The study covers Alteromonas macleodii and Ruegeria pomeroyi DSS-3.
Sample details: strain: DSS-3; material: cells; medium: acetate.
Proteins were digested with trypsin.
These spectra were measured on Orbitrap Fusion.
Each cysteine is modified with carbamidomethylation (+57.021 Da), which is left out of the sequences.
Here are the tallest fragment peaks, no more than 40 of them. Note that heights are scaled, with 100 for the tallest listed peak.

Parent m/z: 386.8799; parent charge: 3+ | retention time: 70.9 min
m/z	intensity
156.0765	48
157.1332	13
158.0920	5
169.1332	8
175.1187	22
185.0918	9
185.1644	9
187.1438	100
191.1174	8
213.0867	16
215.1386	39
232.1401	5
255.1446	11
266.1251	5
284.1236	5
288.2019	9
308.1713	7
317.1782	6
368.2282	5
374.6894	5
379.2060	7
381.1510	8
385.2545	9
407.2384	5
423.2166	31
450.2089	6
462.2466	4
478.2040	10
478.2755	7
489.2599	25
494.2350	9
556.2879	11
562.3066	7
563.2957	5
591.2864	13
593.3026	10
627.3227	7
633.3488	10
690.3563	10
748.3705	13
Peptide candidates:
1. TLVPDAGHLVH 99%
Modifications: none
Chemical formula: C52H83N15O15
Calculated mass: 1157.6193 Da
Precursor mass error: -1.2 ppm
Bond coverage: 8 of 10
Species: Ruegeria pomeroyi
Observed mass: 1157.618 Da
Termini: one end was not made by the enzyme
Residues whose order the peaks leave open: T1-L2, G7-H8
Fragment annotation:
187.1438,a2
156.0765,y1
215.1386,b2
423.2166,y8^2
213.0867,internal PD
591.2864,internal PDAGHL
748.3705,y7
255.1446,y2
633.3488,y6
478.2040,internal PDAGH
185.0918,internal PD-CO
381.1510,internal DAGH
562.3066,y5
308.1713,internal GHL
379.2060,internal AGHL
317.1782,y6^2
284.1236,internal PDA
266.1251,internal AGH
368.2282,y3
407.2384,internal GHLV
374.6894,y7^2